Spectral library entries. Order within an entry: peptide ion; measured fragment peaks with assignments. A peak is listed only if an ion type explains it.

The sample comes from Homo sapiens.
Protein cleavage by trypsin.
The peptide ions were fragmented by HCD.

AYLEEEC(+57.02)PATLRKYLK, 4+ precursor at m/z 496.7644
102.055 = 11 imm. E, 129.102 = 20 y1-18, 130.087 = 7 y1-17, 133.043 = 31 imm. C(cam)
136.076 = 35 imm. Y, 147.113 = 9 y1, 169.097 = 4 internal-PA, 207.113 = 40 a2
215.139 = 17 internal-TL, 235.108 = 23 b2, 241.082 = 4 internal-EE-18, 243.135 = 14 internal-LE
259.093 = 3 internal-EE, 348.191 = 4 b3, 363.900 = 12 y9^3+, 477.234 = 4 b4
536.336 = 16 y9-18^2+, 545.344 = 100 y9^2+, 606.276 = 9 b5, 616.849 = 3 y10-17^2+
625.362 = 20 y10^2+, 667.427 = 2 internal-PATLRK, 689.878 = 9 y11^2+, 745.402 = 3 y12-18^2+
754.401 = 19 y12^2+, 810.411 = 3 y13-17^2+, 818.925 = 12 y13^2+, 921.580 = 3 y7
992.627 = 4 y8
Reliability: 99%

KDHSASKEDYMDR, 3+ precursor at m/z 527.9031
110.072 = 36 imm. H, 136.076 = 21 imm. Y, 175.119 = 68 y1, 216.134 = 16 a2
225.098 = 25 internal-HS, 226.118 = 21 b2-18, 227.102 = 6 b2-17, 244.129 = 21 b2
253.093 = 39 internal-DH, 273.118 = 5 y2-17, 290.146 = 21 y2, 340.124 = 11 internal-DHS
363.177 = 5 b3-18, 377.695 = 21 b7^2+, 381.188 = 11 b3, 411.162 = 21 internal-DHSA
421.186 = 51 y3, 433.210 = 17 b8-18^2+, 442.217 = 25 b8^2+, 446.861 = 24 y11^3+
478.710 = 10 y7^2+, 485.207 = 15 y12^3+, 490.726 = 14 b9-18^2+, 491.221 = 5 b9-17^2+
499.732 = 16 b9^2+, 521.247 = 5 b5-18, 521.901 = 43 prec-18^3+, 522.231 = 95 y8^2+
539.256 = 15 b5, 557.744 = 5 y9^2+, 584.249 = 100 y4, 601.261 = 36 y10^2+
608.280 = 12 b6-18, 626.290 = 20 b6, 660.786 = 24 y11-18^2+, 669.789 = 53 y11^2+
699.276 = 91 y5, 704.294 = 5 b12^2+, 718.296 = 14 y12-18^2+, 727.305 = 46 y12^2+
754.378 = 11 b7, 810.307 = 12 y6-18, 828.318 = 78 y6, 956.416 = 5 y7
1043.444 = 13 y8, 1114.476 = 20 y9
Reliability: 99%

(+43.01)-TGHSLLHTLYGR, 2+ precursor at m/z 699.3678
167.092 = 3 internal-GH-28, 175.119 = 11 y1, 195.087 = 6 internal-GH, 225.097 = 6 internal-HS
232.139 = 10 y2, 282.117 = 3 internal-GHS, 311.146 = 22 a3, 339.140 = 26 b3
395.202 = 20 y3, 398.176 = 6 a4, 408.163 = 11 b4-18, 426.171 = 21 b4
508.286 = 19 y4, 521.244 = 22 b5-18, 530.299 = 8 y9^2+, 539.257 = 18 b5
589.823 = 17 y10-18^2+, 591.321 = 6 y5-18, 598.830 = 35 y10^2+, 609.334 = 47 y5
618.330 = 8 y11-18^2+, 627.339 = 25 y11^2+, 634.328 = 18 b6-18, 652.336 = 19 b6
690.362 = 30 prec-18^2+, 690.857 = 51 prec-17^2+, 746.392 = 99 y6, 859.476 = 73 y7
972.561 = 58 y8, 1041.577 = 9 y9-18, 1059.593 = 100 y9
Reliability: 99%